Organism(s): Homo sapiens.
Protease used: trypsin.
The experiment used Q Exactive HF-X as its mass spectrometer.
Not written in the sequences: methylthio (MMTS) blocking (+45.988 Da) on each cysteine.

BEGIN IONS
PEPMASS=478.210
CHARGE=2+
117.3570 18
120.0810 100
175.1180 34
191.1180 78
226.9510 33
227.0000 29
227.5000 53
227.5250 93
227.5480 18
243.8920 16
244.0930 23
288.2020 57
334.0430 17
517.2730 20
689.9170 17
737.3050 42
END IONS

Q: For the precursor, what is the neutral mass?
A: The calculation (m/z − 1.00728) × 2 returns 954.405 Da.

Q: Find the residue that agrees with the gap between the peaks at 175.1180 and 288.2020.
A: The step is 113.0840; leucine or isoleucine (L/I) has residue mass 113.0841 and matches it.

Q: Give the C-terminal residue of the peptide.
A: That is arginine (R).

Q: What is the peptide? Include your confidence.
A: AFCAGGDIR
Confidence in the match: secure
Not ruled out: n/a

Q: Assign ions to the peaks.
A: 120.0810 -> imm. F; 175.1180 -> y1; 191.1180 -> a2; 288.2020 -> y2; 517.2730 -> y5; 737.3050 -> y7

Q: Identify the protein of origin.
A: 3-hydroxyisobutyryl-CoA hydrolase, mitochondrial (HIBCH, Q6NVY1), residues 93 to 101.

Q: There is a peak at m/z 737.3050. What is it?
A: At m/z 737.3050: y7, corresponding to the last 7 residues (CAGGDIR), charge 1+.